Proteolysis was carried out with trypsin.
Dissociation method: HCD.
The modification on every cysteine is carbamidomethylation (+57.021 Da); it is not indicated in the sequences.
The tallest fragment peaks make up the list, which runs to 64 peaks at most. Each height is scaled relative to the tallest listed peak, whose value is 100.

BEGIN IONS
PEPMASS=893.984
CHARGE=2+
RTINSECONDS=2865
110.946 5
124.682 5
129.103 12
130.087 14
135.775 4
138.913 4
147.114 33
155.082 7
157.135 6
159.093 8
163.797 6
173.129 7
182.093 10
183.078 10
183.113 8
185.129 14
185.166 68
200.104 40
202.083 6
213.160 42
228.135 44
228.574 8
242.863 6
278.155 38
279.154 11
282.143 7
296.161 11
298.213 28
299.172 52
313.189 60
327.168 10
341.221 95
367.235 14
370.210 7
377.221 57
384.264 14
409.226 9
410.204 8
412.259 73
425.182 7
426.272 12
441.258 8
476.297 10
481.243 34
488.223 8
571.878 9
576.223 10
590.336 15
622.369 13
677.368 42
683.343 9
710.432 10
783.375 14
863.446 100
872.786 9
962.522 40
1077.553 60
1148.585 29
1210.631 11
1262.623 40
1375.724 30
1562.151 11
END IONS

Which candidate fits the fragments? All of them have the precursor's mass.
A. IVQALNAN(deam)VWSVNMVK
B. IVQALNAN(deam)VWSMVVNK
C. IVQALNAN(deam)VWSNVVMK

IVQALNAN(deam)VWSNVVMK, choice C.

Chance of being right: 0.99
Assigned peaks:
129.103: y1-H2O
130.087: y1-NH3
147.114: y1
157.135: int AL-CO
159.093: immonium W
185.129: int AL
185.166: a2
200.104: int QA
202.083: int SN
213.160: b2
228.135: int VQ
278.155: y2
299.172: int VQA
313.189: int QAL
341.221: b3
370.210: int ALNA
377.221: y3
384.264: a4
412.259: b4
476.297: y4
590.336: y5
622.369: b6-NH3
677.368: y6
710.432: b7
863.446: y7
962.522: y8
1077.553: y9
1148.585: y10
1262.623: y11
1375.724: y12